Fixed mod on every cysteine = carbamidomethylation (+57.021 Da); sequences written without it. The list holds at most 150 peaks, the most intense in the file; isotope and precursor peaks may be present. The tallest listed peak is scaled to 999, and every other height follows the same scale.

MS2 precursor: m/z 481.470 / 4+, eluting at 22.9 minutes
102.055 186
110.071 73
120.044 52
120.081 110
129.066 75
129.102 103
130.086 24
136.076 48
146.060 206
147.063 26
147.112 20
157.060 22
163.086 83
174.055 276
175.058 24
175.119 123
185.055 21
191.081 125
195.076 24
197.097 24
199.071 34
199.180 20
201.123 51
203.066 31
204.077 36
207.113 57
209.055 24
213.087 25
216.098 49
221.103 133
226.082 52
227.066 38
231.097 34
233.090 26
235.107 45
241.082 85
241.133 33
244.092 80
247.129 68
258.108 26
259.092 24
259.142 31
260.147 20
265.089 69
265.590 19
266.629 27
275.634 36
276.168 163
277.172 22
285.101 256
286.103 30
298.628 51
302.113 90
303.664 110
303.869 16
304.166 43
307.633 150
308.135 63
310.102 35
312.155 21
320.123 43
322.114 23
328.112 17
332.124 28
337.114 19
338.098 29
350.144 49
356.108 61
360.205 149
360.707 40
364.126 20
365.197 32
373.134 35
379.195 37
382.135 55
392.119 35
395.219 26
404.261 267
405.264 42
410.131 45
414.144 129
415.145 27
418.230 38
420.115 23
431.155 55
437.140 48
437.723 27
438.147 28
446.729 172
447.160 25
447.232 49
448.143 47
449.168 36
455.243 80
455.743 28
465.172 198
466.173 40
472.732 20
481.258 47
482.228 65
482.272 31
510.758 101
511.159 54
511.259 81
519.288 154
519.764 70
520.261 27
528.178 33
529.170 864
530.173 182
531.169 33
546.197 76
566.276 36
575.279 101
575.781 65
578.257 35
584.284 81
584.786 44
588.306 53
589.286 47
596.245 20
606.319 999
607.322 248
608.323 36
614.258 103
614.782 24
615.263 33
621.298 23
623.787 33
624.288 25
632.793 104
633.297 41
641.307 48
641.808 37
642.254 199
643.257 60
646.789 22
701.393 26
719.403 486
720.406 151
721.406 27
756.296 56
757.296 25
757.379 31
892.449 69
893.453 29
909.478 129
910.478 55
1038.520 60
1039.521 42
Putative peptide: M[Oxidation]HEDINEEW[Trp->Kynurenin]ISDKTR
Estimated confidence: fairly confident
Calculated mass: 1921.8476 Da
Backbone bonds with an ion: 13 of 14
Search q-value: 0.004
Protein match: NADH-ubiquinone oxidoreductase 75 kDa subunit, mitochondrial (NDUFS1, P28331)
Residues: 277-291
Organism: Homo sapiens
Observed mass: 1921.851 Da
Labelled peaks:
m/z 102.06: imm E
m/z 110.07: imm H
m/z 175.12: y(1)
m/z 185.06: int(SD-H2O)
m/z 201.12: int(IS)
m/z 203.07: int(SD)
m/z 216.10: int(NE-CO)
m/z 221.10: b(2)-CH4SO
m/z 226.08: int(NE-H2O)
m/z 231.10: int(EE-CO)
m/z 241.08: int(EE-H2O)
m/z 244.09: int(NE)
m/z 259.09: int(EE)
m/z 259.14: y(2)-NH3
m/z 265.09: b(4)^2
m/z 265.59: b(4)^2 M+1
m/z 276.17: y(2)
m/z 277.17: y(2) M+1
m/z 285.10: b(2)
m/z 286.10: b(2) M+1
m/z 302.11: int(EW[Trp->Kynurenin]-H2O)
m/z 303.66: y(5)^2
m/z 304.17: int(W[Trp->Kynurenin]I)
m/z 320.12: int(EW[Trp->Kynurenin])
m/z 350.14: b(3)-CH4SO
m/z 360.21: y(6)^2
m/z 360.71: y(6)^2 M+1
m/z 364.13: int(HED-H2O)
m/z 373.13: int(NEE)
m/z 382.14: int(HED)
m/z 404.26: y(3)
m/z 405.26: y(3) M+1
m/z 414.14: b(3)
m/z 415.15: b(3) M+1
m/z 431.16: int(EEW[Trp->Kynurenin]-H2O)
m/z 446.73: y(7)-NH3^2
m/z 447.23: y(7)-NH3^2 M+1
m/z 449.17: int(EEW[Trp->Kynurenin])
m/z 455.24: y(7)^2
m/z 455.74: y(7)^2 M+1
m/z 465.17: b(4)-CH4SO
m/z 466.17: b(4)-CH4SO M+1
m/z 510.76: y(8)-H2O^2
m/z 511.16: b(4)-H2O
m/z 511.26: y(8)-H2O^2 M+1
m/z 519.29: y(4)
m/z 519.76: y(8)^2
m/z 520.26: y(8)^2 M+1
m/z 529.17: b(4)
m/z 530.17: b(4) M+1
m/z 575.28: y(9)-H2O^2
m/z 575.78: y(9)-H2O^2 M+1
m/z 578.26: b(5)-CH4SO
m/z 584.28: y(9)^2
m/z 584.79: y(9)^2 M+1
m/z 588.31: y(5)-H2O
m/z 606.32: y(5)
m/z 607.32: y(5) M+1
m/z 608.32: y(5) M+2
m/z 614.26: a(5)
m/z 615.26: a(5) M+1
m/z 632.79: y(10)-NH3^2
m/z 633.30: y(10)-NH3^2 M+1
m/z 641.31: y(10)^2
m/z 641.81: y(10)^2 M+1
m/z 642.25: b(5)
m/z 643.26: b(5) M+1
m/z 701.39: y(6)-H2O
m/z 719.40: y(6)
m/z 720.41: y(6) M+1
m/z 721.41: y(6) M+2
m/z 756.30: b(6)
m/z 757.30: b(6) M+1
m/z 892.45: y(7)-NH3
m/z 893.45: y(7)-NH3 M+1
m/z 909.48: y(7)
m/z 910.48: y(7) M+1
m/z 1038.52: y(8)
m/z 1039.52: y(8) M+1

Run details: The material is from Homo sapiens. Sample details: material: right atrium biopsy; clinical group: mitral valve regurgitation; fraction: 10. Digestion protease: trypsin. The fragmentation method was HCD, and the measurements were made on Q Exactive.